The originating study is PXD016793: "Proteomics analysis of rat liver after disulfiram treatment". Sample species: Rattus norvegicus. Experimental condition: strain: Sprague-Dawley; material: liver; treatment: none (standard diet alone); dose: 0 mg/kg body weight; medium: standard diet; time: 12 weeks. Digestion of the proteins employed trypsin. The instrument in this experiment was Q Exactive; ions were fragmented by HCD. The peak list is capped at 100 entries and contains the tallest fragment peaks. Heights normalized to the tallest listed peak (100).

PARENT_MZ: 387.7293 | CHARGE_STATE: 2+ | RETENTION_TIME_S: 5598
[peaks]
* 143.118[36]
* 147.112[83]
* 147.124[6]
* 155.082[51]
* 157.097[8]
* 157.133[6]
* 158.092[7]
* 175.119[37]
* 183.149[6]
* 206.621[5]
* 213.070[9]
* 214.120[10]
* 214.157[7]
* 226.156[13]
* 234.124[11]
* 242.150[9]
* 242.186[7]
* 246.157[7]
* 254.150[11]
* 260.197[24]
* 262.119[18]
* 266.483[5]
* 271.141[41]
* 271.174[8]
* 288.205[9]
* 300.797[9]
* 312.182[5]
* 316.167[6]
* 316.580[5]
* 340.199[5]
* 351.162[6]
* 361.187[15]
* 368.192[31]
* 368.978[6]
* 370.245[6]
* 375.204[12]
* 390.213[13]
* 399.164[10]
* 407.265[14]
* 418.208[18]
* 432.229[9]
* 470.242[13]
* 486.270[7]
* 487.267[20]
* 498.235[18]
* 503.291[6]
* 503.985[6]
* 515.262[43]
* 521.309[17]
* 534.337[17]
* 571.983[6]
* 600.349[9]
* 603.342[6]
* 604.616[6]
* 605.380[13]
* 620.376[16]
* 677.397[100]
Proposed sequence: GPVNIFK
Reliability: long shot
Also possible: GPVNFIK (long shot)
Fragment matches (first sequence):
| m/z | ion |
|---|---|
| 147.112 | y1 |
| 407.265 | y3 |
| 521.309 | y4 |
| 620.376 | y5 |
| 155.082 | b2 |
| 254.150 | b3 |
| 368.192 | b4 |
| 603.342 | y5-NH3 |
| 351.162 | b4-NH3 |
| 226.156 | a3 |
| 340.199 | a4 |
| 375.204 | internal NIF |